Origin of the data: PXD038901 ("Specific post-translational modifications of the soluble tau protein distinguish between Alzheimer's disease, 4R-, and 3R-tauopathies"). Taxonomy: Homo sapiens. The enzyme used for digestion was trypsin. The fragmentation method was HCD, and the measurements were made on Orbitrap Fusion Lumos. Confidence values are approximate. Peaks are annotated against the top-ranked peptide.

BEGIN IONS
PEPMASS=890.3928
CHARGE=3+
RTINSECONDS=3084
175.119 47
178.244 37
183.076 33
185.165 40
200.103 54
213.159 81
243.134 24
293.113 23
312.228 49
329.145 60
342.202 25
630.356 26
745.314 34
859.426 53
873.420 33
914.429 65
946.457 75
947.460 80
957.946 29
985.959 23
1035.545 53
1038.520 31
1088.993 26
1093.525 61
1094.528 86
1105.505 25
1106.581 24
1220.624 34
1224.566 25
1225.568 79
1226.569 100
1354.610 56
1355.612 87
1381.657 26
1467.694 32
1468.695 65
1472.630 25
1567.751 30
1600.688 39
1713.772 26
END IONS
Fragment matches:
y1 +R	175.119
y9	1038.520
y12 +DDI	1381.657
y15^2 +PYW	914.429
y16^2 +S	957.946
y18^2 +FD	1088.993
y14-17	1713.772
b2-18	183.076
Proposed sequence: AEYEFDSPYWDDISDSAKDFIR
Confidence: 90%
Also possible: none in contention
Elemental formula: C121H165N27O42
Error: -1.5 ppm
Explained intensity: 15%
Bond coverage: 6 of 21
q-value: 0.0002
Observed mass: 2668.157 Da